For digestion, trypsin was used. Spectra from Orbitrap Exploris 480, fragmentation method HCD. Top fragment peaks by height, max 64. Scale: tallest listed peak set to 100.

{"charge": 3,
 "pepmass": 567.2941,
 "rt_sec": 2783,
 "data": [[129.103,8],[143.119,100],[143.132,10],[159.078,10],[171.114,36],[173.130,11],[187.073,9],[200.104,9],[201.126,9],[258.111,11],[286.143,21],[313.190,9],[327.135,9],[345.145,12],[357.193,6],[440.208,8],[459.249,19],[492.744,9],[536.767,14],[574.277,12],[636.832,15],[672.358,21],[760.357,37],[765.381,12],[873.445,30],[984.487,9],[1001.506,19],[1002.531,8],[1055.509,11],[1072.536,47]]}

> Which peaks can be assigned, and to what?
{"a(2)": 143.119, "y(8)": 1072.536, "y(5)": 760.357, "b(2)": 171.114, "y(6)": 873.445, "b(3)": 286.143, "y(11)^2": 672.358, "y(7)": 1001.506, "y(3)": 459.249, "y(10)^2": 636.832, "y(8)^2": 536.767, "y(4)": 574.277, "DAAS internal": 345.145, "y(13)^2": 765.381, "SI-28 internal": 173.130, "DAA internal": 258.111, "y(8)-17": 1055.509, "AS internal": 159.078, "y(7)-17^2": 492.744, "IAQ internal": 313.190, "AQ internal": 200.104, "y(7)-17": 984.487, "SI internal": 201.126, "DA internal": 187.073}

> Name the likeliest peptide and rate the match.
GLDAASIAQIWDHFR 0.99

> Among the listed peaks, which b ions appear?
b2 and b3.